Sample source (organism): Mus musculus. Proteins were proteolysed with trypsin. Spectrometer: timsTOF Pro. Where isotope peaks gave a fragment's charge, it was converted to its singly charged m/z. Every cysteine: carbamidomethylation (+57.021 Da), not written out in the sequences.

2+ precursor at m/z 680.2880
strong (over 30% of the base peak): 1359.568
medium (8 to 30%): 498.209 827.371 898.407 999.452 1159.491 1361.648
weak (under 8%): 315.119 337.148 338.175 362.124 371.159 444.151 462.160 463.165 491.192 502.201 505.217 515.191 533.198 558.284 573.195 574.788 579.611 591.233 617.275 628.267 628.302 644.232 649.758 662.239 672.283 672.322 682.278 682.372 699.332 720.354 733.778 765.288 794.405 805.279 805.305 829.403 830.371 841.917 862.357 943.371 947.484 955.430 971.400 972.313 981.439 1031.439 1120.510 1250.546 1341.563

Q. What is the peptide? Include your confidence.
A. AECTAEK[Lactyl]CYR
Confidence: 90%

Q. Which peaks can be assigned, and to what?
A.
| m/z | ion |
|---|---|
| 444.151 | b4-H2O |
| 462.160 | b4 |
| 498.209 | y3 |
| 515.191 | b5-H2O |
| 533.198 | b5 |
| 644.232 | b6-H2O |
| 662.239 | b6 |
| 827.371 | y5 |
| 862.357 | b7 |
| 898.407 | y6 |
| 981.439 | y7-H2O |
| 999.452 | y7 |
| 1159.491 | y8 |
| 1359.568 | parent |

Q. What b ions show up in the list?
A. b4, b5, b6 and b7.

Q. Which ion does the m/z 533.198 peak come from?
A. Identity of m/z 533.198: b5 - the first 5 residues (AECTA), charge 1+.

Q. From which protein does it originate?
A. NADP-dependent malic enzyme, mitochondrial (Me3, Q8BMF3), residues 448 to 457.

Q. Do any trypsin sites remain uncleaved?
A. None.